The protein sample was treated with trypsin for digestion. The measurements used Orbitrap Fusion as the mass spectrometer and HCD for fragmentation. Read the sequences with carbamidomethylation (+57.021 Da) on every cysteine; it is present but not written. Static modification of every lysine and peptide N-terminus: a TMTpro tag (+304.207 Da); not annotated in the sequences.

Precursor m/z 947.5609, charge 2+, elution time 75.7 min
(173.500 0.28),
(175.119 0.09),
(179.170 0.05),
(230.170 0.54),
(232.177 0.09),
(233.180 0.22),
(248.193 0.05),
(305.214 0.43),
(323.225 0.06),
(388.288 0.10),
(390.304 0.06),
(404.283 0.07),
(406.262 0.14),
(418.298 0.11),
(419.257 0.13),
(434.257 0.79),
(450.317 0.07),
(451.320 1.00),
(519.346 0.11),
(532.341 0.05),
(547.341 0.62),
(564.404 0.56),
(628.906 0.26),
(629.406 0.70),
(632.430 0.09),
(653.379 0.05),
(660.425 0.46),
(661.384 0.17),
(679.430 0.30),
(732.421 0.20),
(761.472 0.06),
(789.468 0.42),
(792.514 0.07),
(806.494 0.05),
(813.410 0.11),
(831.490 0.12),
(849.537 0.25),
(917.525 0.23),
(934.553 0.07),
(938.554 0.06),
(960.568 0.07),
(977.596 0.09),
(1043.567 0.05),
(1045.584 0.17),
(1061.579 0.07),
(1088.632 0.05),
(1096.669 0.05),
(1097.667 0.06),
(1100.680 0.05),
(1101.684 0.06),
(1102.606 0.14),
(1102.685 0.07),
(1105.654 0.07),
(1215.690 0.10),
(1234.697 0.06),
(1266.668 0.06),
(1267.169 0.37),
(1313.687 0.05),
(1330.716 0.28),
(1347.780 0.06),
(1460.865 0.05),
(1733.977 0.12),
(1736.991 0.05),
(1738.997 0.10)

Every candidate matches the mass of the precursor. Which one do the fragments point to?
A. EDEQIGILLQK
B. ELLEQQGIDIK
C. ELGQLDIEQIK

ELLEQQGIDIK, candidate B. Matched b and y ions by option: 3 for A, 19 for B and 8 for C.

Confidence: near certain, 99%
Labelled peaks:
y1 451.320
y2 564.404
y3 679.430
y4 792.514
y5 849.537
y6 977.596
y7 1105.654
y8 1234.697
y9 1347.780
y10 1460.865
b1 434.257
b2 547.341
b3 660.425
b4 789.468
b5 917.525
b6 1045.584
b7 1102.606
b8 1215.690
b9 1330.716
y6-NH3 960.568
y7-NH3 1088.632
b9-NH3 1313.687
a1 406.262
a2 519.346
a3 632.430
a4 761.472
p-H2O++ 938.554
intact tag 305.214